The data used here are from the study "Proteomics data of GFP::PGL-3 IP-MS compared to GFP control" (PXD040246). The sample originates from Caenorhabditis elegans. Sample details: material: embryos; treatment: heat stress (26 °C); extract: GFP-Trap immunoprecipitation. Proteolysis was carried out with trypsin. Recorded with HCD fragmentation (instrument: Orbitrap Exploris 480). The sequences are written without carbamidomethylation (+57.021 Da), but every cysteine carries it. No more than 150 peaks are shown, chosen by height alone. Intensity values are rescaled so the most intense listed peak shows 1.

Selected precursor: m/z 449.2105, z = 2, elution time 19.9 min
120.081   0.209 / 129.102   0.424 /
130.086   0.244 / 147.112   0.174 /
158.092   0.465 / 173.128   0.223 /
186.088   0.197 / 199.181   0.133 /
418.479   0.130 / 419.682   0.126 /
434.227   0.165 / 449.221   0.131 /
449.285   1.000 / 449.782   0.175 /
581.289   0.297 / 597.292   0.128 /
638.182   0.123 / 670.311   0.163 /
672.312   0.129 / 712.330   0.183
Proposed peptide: NAMFSAEK
Confidence in the match: near certain, 98%
Modified residues: none | Calculated monoisotopic mass: 896.4062 Da | Mass error: +0.3 ppm | Share of listed intensity explained: 49% | Backbone bonds with an ion: 4 of 7 | Protein match: Glucose-6-phosphate isomerase (gpi-1, Q7K707) | Position in protein: 116-123 | Protein's organism: Caenorhabditis elegans | Residues the ladder does not order: N1-A2, S5-E7
Annotation:
  147.112 y1
  434.227 y4
  581.289 y5
  712.330 y6
  186.088 b2
  129.102 y1-H2O
  130.086 y1-NH3
  158.092 a2
  120.081 immonium F